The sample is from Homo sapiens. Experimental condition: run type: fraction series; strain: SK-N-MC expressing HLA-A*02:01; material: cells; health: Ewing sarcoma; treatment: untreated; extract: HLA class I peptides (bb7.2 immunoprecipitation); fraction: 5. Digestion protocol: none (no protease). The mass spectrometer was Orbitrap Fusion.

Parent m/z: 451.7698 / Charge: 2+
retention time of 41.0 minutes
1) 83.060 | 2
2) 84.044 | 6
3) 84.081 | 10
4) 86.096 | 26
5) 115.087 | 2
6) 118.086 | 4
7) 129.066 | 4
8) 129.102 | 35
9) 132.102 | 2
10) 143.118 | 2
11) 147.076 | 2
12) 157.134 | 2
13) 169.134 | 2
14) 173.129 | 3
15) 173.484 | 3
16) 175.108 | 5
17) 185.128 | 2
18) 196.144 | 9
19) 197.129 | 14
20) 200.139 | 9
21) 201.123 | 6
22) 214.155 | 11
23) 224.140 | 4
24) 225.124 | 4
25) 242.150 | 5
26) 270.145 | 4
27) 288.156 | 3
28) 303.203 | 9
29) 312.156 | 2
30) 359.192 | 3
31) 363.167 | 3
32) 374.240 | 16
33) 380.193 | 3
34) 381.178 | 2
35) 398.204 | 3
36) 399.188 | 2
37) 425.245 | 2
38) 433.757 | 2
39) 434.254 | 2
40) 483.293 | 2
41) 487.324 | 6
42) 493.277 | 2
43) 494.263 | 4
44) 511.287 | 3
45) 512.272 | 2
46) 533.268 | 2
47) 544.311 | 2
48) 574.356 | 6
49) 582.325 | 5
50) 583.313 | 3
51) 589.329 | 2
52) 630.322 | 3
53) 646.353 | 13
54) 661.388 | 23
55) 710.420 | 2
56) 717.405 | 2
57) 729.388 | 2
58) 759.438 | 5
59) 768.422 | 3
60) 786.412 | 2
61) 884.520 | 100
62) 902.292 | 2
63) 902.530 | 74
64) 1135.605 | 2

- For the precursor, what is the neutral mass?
  In daltons, 901.525, from (m/z − 1.00728) × 2.

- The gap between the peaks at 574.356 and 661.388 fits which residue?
  Observed 87.032, residue mass 87.032, matched to serine (S).

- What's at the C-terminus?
  Valine (V).

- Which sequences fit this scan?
  QLSSIAKGV
Est. probability: 99%

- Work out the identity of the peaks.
  902.53  precursor
86.10  L/I immonium
661.39  y_7
374.24  y_4
214.16  a_2
84.08  K-NH3 immonium
303.20  y_3
487.32  y_5
574.36  y_6
84.04  Q-NH3 immonium
582.33  b_6-H2O
242.15  b_2
175.11  y_2
118.09  y_1
270.15  internal LSS-H2O
224.14  b_2-H2O
225.12  b_2-NH3
359.19  internal SSIA
398.20  b_4-H2O
768.42  b_8-NH3
583.31  b_6-NH3
288.16  internal LSS
511.29  b_5-H2O
312.16  b_3-NH3
399.19  b_4-NH3
512.27  b_5-NH3
710.42  b_7-H2O

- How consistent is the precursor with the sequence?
  The theoretical value, m/z 451.7689, yields a relative error of +2.0 ppm.

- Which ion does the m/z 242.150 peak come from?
  That peak, m/z 242.150, is b_2: the first 2 residues (QL), charge 1+.

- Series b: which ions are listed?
  b2.

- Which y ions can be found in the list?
  y1, y2, y3, y4, y5, y6 and y7.